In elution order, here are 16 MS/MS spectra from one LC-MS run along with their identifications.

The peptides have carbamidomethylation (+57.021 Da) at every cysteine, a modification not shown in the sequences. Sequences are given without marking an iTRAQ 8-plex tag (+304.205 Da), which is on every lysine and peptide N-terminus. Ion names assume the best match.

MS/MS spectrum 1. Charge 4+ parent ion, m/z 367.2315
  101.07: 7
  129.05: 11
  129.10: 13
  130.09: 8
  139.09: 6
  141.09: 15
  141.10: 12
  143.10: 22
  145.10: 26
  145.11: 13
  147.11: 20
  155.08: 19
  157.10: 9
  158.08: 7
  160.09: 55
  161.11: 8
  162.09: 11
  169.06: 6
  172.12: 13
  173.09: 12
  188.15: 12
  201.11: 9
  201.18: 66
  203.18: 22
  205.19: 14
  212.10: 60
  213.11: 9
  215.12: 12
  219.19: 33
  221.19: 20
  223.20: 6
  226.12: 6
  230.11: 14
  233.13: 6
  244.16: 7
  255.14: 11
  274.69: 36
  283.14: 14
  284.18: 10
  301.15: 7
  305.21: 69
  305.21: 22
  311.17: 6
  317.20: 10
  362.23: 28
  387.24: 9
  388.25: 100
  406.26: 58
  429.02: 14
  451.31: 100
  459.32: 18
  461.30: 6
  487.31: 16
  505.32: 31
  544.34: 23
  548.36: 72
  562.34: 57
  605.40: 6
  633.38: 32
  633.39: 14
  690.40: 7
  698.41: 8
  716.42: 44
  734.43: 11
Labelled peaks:
y1 +K	451.31
y2 +P	548.36
y2++	274.69
b1 +T	406.26
b2 +V	505.32
b3 +G	562.34
b4 +A	633.39
b5 +T	734.43
b2-H2O	487.31
b3-H2O	544.34
b5-H2O	716.42
int. GAT-H2O	212.10
int. GAT	230.11
whole tag	305.21
Sequences that fit: {"TVGATALPK": "99%"}

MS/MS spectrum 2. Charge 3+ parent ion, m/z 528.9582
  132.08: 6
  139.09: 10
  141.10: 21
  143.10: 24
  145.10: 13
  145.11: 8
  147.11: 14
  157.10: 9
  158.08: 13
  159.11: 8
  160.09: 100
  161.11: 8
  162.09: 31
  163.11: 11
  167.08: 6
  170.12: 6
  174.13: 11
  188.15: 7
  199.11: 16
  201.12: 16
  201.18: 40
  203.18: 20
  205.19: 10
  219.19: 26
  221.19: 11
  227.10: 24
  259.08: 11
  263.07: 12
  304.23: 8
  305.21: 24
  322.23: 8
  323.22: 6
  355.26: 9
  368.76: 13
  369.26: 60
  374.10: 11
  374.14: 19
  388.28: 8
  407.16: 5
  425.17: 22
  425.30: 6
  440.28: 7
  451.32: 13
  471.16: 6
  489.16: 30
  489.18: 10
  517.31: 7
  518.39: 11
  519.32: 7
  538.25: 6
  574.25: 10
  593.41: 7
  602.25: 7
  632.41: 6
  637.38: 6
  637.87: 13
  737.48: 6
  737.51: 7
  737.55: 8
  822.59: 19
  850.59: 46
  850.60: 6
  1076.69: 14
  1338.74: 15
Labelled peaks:
b1 +K	737.51
b1++	369.26
b2 +L	850.60
b4 +PE	1076.69
b6 +M(ox)D	1338.74
a2	822.59
whole tag	305.21
Sequences that fit: {"KLPEM(ox)DID": "90%"}

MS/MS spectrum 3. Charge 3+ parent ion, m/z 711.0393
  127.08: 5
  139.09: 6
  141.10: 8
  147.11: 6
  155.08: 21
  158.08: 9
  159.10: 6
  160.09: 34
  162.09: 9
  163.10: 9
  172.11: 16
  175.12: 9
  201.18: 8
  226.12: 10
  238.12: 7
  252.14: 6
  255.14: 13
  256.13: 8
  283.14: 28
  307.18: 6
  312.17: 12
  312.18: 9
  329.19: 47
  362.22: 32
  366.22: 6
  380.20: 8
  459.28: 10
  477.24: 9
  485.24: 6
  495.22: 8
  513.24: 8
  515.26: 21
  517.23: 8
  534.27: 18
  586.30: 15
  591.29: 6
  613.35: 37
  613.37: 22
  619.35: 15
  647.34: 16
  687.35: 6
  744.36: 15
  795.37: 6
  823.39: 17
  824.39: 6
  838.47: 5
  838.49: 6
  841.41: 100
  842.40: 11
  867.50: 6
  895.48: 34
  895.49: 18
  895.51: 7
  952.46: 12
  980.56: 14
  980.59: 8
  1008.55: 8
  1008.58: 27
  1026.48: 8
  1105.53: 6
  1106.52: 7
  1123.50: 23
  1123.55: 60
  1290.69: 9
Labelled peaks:
y1 +R	175.12
y3 +PG	329.19
y5 +GE	515.26
y6 +A	586.30
y7 +T	687.35
y8 +G	744.36
y9 +P	841.41
y10++ +Q	485.24
y11 +G	1026.48
y12 +P	1123.55
y14++ +GL	647.34
b2 +GP	459.28
b4 +PG	613.35
b6 +PQ	838.47
b7 +G	895.49
b8 +L	1008.58
b11 +PGQ	1290.69
y3-NH3	312.17
y9-H2O	823.39
y9-NH3	824.39
y10-NH3	952.46
y12-H2O	1105.53
y12-NH3	1106.52
a7	867.50
int. PG-CO	127.08
int. PG	155.08
int. PGT-H2O	238.12
int. PGT	256.13
int. GPQ	283.14
int. PPGPQ	477.24
int. PPGPQG	534.27
Sequences that fit: {"GPPGPQGLPGQPGTAGEPGR": "99%"}

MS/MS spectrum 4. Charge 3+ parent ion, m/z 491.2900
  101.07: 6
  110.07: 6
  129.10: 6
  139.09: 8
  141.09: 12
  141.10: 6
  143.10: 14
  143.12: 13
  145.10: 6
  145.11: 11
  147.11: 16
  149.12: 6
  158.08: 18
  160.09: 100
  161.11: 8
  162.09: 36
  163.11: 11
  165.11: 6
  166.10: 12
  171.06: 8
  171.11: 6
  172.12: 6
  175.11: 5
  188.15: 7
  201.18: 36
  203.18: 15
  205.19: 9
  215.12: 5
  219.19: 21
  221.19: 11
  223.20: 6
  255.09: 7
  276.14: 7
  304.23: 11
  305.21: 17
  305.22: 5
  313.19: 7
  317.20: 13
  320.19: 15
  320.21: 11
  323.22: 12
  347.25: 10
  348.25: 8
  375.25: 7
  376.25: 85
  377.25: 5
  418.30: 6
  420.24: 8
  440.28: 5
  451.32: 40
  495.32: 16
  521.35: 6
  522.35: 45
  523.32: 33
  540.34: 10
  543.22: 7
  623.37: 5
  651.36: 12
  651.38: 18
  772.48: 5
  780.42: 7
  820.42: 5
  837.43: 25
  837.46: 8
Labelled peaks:
y1 +K	451.32
y2 +A	522.35
b1 +A	376.25
b2 +F	523.32
b3 +Q	651.38
b4 +E	780.42
b5 +G	837.43
b5-NH3	820.42
a1	348.25
a2	495.32
a3	623.37
whole tag	305.21
Sequences that fit: {"AFQEGIAK": "99%"}

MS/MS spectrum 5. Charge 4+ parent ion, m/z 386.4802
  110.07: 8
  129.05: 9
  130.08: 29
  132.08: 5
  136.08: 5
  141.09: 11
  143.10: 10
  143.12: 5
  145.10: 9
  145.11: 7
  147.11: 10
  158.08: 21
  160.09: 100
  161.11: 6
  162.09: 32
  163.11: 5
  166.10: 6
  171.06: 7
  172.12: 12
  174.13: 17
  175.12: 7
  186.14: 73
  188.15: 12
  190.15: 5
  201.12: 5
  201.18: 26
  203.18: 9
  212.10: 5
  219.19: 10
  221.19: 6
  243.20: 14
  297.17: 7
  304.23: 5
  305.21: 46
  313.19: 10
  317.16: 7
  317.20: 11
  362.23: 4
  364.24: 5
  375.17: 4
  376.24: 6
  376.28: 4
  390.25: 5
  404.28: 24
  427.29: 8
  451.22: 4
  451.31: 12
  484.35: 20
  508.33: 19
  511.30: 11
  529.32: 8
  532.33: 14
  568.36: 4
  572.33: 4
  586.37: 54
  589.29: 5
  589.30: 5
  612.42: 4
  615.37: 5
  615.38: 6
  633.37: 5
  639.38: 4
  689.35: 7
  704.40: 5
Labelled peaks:
y1 +K	451.31
y2 +G	508.33
y3 +M	639.38
b1 +V	404.28
b2 +Q	532.33
b3 +T	633.37
b4 +A	704.40
b3-H2O	615.38
a1	376.28
whole tag	305.21
Sequences that fit: {"VQTAVTMGK": "90%"}

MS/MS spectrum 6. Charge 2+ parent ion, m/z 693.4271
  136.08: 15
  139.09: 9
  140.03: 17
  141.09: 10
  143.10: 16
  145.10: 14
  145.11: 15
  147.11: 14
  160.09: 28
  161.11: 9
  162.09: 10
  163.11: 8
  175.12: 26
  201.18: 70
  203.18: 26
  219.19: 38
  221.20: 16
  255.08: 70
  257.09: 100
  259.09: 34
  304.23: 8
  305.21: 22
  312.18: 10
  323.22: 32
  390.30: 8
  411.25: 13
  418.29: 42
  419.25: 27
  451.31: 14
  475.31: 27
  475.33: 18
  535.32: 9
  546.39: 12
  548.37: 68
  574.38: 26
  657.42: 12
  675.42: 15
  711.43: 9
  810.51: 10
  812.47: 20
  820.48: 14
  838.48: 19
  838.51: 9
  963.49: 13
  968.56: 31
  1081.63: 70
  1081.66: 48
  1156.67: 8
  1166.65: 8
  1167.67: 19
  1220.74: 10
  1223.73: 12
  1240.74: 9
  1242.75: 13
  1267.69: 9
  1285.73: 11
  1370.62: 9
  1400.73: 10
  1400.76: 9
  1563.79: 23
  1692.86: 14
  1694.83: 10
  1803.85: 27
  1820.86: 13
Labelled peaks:
y1 +K	451.31
y2 +P	548.37
y3 +Y	711.43
y4 +T	812.47
y6 +GV	968.56
b1 +L	418.29
b2 +G	475.31
b3 +V	574.38
b4 +T	675.42
b5 +Y	838.48
b4-H2O	657.42
b5-H2O	820.48
a1	390.30
a3	546.39
imm Y	136.08
Sequences that fit: {"LGVTYPK": "99%"}

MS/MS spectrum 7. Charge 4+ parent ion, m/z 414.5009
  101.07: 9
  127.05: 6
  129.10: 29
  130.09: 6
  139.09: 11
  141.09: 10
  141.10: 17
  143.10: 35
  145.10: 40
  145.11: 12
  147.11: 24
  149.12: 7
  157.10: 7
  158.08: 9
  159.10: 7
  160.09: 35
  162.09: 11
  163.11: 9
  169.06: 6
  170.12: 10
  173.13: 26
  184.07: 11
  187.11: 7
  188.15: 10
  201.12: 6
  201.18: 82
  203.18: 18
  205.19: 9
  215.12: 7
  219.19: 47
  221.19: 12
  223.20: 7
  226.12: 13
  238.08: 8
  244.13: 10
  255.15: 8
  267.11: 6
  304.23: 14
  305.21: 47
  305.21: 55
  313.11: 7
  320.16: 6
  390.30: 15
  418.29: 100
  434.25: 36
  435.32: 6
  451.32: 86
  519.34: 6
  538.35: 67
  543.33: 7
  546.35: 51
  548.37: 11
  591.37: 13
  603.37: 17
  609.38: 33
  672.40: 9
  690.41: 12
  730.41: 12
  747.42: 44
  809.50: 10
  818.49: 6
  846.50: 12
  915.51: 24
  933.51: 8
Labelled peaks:
y1 +K	451.32
y2 +S	538.35
y3 +A	609.38
y5 +SL	809.50
b1 +L	418.29
b2 +Q	546.35
b3 +G	603.37
b4 +S	690.41
b5 +G	747.42
b6 +V	846.50
b7 +S	933.51
y3-H2O	591.37
b4-H2O	672.40
b5-NH3	730.41
b7-H2O	915.51
a1	390.30
a6	818.49
int. SGV-H2O	226.12
int. SGV	244.13
imm Q	101.07
whole tag	305.21
Sequences that fit: {"LQGSGVSLASK": "99%"}

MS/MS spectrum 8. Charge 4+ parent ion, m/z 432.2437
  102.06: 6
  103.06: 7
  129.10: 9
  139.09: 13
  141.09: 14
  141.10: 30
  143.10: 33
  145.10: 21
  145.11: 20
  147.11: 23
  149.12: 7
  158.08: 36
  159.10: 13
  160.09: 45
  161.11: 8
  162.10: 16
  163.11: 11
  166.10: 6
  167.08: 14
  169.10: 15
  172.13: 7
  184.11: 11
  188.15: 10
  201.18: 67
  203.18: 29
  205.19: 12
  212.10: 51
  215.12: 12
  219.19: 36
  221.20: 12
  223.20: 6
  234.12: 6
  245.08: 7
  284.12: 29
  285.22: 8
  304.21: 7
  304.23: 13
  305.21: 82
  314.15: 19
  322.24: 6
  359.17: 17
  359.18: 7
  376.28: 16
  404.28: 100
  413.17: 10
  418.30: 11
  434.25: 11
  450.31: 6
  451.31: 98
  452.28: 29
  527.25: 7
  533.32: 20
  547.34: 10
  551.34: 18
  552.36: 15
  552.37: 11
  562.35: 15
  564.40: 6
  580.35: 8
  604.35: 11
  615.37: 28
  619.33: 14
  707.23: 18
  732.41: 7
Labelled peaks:
y1 +K	451.31
y2 +T	552.37
b1 +V	404.28
b3 +PN	615.37
a1	376.28
imm E	102.06
whole tag	305.21
Sequences that fit: {"VPNFPADETK": "90%"}

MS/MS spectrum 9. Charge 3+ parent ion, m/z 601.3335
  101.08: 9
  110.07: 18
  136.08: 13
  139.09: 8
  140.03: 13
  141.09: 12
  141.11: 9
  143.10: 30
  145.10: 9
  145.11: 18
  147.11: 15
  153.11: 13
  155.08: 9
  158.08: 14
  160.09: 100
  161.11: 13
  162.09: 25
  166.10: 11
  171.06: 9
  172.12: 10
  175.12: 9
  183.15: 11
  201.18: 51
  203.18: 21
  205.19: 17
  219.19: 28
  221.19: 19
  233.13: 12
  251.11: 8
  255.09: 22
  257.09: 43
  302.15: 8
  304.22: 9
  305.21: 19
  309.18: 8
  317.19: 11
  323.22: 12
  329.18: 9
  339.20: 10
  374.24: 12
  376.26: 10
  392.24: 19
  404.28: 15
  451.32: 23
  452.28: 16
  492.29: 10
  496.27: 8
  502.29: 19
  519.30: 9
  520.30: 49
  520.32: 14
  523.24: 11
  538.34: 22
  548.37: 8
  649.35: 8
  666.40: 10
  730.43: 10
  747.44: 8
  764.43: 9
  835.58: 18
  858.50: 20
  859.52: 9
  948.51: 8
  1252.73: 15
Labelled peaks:
y1 +K	451.32
y2 +S	538.34
y3 +Q	666.40
b1 +S	392.24
b2 +Q	520.30
b4 +PL	730.43
b5 +Q	858.50
b2-H2O	502.29
whole tag	305.21
Sequences that fit: {"SQPLQFMQSK": "99%"}

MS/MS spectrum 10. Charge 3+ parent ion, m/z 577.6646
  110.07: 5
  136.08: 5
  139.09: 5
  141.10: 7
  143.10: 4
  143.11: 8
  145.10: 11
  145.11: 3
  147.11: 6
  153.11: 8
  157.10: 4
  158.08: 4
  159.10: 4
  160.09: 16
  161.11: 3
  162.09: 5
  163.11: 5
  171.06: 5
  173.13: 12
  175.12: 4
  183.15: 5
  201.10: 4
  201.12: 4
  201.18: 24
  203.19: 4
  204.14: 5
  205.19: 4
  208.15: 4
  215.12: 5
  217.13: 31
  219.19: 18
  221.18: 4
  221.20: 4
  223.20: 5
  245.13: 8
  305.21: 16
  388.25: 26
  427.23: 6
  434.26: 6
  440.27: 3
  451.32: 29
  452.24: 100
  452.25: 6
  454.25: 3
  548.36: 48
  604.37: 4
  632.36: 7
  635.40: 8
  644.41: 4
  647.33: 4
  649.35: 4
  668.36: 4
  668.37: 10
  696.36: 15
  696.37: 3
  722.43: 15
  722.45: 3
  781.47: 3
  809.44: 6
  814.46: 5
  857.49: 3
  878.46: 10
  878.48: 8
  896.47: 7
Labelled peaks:
y1 +K	451.32
y2 +P	548.36
y3 +S	635.40
y4 +S	722.43
b1 +M(ox)	452.25
b3 +PF	696.37
b4 +L	809.44
b5 +S	896.47
b3-CH4SO	632.36
b5-H2O	878.48
a3	668.37
whole tag	305.21
Sequences that fit: {"M(ox)PFLSISSPK": "99%"}

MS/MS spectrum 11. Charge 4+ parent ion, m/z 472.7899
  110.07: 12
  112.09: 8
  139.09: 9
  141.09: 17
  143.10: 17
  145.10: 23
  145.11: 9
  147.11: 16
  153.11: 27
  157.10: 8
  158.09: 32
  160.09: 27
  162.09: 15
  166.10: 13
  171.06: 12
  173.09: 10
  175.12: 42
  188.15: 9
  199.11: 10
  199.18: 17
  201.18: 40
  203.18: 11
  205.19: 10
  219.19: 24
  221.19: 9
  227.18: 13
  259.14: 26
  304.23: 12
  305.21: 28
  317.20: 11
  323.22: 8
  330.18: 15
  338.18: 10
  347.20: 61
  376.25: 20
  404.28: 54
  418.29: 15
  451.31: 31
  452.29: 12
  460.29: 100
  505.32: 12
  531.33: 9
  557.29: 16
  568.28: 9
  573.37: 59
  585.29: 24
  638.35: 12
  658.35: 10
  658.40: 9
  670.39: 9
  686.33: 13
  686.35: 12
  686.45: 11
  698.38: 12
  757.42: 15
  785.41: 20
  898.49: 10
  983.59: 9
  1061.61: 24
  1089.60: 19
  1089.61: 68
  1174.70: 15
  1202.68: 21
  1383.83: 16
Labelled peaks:
y1 +R	175.12
y3 +AT	347.20
y4 +L	460.29
y5 +I	573.37
y6 +I	686.45
y12	1383.83
b1 +V	404.28
b7	1089.61
b9++ +II	658.40
y1-NH3	158.09
y2-NH3	259.14
y3-NH3	330.18
int. AT	173.09
int. PTRTE	585.29
int. PTRTEI	698.38
Sequences that fit: {"VTPTRTEIIILATR": "99%"}

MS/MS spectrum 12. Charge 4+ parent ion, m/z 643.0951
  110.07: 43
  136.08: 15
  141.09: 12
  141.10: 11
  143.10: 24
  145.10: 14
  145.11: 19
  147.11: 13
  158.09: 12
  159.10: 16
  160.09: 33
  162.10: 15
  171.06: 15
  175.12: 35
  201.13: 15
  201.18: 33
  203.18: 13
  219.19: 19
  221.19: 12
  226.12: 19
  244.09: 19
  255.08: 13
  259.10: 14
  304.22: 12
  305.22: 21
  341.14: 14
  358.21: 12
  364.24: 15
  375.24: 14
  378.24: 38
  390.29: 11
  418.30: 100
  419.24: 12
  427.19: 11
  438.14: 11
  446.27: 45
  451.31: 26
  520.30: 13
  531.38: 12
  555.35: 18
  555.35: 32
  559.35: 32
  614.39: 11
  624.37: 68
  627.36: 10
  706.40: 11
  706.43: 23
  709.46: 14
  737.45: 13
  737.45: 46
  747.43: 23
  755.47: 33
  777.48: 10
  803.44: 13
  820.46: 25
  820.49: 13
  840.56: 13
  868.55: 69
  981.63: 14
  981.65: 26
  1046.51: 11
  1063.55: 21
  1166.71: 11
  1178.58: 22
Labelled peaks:
y1 +R	175.12
y3 +TV	375.24
y4 +A	446.27
y5 +I	559.35
y6 +F	706.43
y7 +N	820.46
y9 +NE	1063.55
y10 +D	1178.58
b1 +L	418.30
b2 +H	555.35
b4 +SI	755.47
b4++	378.24
b5 +I	868.55
b6 +L	981.65
b8 +AN	1166.71
y1-NH3	158.09
y3-NH3	358.21
y7-NH3	803.44
y9-NH3	1046.51
b3-H2O	624.37
b4-H2O	737.45
a3	614.39
a5	840.56
int. QD	244.09
int. PQD	341.14
imm H	110.07
Sequences that fit: {"LHSIILANPQDNENFIATVR": "90%"}

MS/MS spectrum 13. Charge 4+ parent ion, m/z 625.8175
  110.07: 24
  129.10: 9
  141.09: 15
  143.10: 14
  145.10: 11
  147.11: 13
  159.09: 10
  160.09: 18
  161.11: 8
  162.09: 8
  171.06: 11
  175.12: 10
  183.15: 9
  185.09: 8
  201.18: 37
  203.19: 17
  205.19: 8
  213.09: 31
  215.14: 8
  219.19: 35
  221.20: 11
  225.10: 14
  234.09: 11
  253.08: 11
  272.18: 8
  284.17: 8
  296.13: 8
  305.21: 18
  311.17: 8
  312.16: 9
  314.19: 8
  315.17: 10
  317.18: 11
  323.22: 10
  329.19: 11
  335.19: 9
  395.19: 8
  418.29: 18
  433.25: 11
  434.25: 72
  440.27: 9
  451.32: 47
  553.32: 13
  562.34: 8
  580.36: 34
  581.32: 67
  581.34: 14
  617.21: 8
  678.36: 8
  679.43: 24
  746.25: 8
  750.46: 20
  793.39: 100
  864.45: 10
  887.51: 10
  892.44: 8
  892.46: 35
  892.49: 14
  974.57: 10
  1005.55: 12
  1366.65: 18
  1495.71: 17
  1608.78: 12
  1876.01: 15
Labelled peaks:
y1 +K	451.32
y2 +E	580.36
y3 +V	679.43
y4 +A	750.46
y5 +H	887.51
y6 +S	974.57
y9 +CTM	1366.65
y10 +E	1495.71
y11 +L	1608.78
b1 +E	434.25
b2 +F	581.32
b3 +P	678.36
b4 +D	793.39
b5 +V	892.46
b6 +L	1005.55
y2-H2O	562.34
a2	553.32
int. SHA	296.13
imm H	110.07
whole tag	305.21
Sequences that fit: {"EFPDVLECTMSHAVEK": "99%"}

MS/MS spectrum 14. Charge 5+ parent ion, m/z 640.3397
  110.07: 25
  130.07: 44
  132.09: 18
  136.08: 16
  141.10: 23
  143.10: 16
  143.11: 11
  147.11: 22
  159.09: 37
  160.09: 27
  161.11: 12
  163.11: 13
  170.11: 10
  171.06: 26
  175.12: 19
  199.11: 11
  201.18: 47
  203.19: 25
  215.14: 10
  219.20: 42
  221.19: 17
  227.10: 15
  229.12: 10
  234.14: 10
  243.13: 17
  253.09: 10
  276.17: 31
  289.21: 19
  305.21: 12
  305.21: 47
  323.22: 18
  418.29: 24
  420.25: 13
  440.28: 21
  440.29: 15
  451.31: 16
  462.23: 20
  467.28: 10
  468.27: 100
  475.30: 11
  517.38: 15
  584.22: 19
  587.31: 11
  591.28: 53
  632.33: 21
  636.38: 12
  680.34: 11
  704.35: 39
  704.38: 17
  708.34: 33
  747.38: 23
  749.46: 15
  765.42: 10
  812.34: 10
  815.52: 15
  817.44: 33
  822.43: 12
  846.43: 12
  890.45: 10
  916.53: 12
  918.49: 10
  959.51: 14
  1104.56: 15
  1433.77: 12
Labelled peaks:
y2 +TR	276.17
y4 +GE	462.23
y5 +E	591.28
y6 +L	704.35
y7 +L	817.44
y8 +T	918.49
y9 +W	1104.56
b1 +Y	468.27
b3 +PA	636.38
b4 +L	749.46
a1	440.28
imm Y	136.08
whole tag	305.21
Sequences that fit: {"YPALTKPENQDIDWTLLEGETR": "90%"}

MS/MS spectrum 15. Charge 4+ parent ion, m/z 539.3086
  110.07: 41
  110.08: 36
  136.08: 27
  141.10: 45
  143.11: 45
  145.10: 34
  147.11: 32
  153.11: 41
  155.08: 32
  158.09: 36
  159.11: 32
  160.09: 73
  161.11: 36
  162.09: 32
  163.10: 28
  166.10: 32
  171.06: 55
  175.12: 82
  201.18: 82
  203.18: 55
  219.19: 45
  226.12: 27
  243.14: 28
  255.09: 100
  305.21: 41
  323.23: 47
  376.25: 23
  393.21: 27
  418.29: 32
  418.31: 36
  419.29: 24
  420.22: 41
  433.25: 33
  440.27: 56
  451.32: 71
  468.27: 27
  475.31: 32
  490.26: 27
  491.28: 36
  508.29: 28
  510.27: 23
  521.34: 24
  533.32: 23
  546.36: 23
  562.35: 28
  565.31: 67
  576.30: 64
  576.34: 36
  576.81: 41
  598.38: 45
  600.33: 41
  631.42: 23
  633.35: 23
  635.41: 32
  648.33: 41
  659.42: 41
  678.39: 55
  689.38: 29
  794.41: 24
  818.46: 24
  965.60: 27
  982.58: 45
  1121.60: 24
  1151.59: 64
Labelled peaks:
y1 +R	175.12
y4 +GYL	508.29
y5 +G	565.31
y6 +L	678.39
b7	1151.59
b7++	576.30
b9++ +IL	689.38
imm Y	136.08
whole tag	305.21
Sequences that fit: {"RYPTAEEILVLGGYLR": "90%"}

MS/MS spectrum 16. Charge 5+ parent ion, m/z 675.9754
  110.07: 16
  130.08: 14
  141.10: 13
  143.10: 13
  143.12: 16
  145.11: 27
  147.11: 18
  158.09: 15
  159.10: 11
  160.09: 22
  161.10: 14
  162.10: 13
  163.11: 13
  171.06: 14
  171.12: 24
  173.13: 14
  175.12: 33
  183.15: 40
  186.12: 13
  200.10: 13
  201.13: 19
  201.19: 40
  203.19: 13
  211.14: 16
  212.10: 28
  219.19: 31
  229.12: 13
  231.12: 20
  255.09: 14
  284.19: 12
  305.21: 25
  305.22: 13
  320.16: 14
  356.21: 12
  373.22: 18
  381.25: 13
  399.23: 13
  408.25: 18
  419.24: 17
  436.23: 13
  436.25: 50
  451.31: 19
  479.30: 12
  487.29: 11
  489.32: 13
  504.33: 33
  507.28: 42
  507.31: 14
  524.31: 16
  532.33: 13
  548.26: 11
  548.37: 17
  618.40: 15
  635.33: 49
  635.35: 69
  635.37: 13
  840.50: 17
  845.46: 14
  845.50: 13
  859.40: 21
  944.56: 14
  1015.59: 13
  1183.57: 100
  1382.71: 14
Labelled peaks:
y1 +R	175.12
y3 +PT	373.22
y7	859.40
y10 +PNI	1183.57
b1 +M	436.25
b3 +AQ	635.35
b5 +PI	845.50
b6 +V	944.56
b7 +A	1015.59
y1-NH3	158.09
a2	479.30
Sequences that fit: {"MAQPIVAFTVVEVAKPNIGENWPTR": "90%"}

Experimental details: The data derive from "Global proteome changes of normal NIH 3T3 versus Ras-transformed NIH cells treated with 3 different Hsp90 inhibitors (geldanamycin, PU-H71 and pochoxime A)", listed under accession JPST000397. The sample was sourced from Mus musculus. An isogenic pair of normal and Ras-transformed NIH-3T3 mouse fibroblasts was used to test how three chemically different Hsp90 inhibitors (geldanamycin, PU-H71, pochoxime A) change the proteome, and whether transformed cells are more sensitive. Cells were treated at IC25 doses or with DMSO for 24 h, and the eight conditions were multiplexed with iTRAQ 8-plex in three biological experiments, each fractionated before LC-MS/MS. Sample conditions: material: cultured fibroblast cells; time: 24 h treatment; medium: DMEM with 10% fetal bovine serum; mixed in run: normal NIH-3T3 and Ras-transformed NIH-3T3 cells treated with vehicle (DMSO), geldanamycin, PU-H71 or pochoxime A. The proteins underwent trypsin digestion. Analysis was carried out on TripleTOF 5600.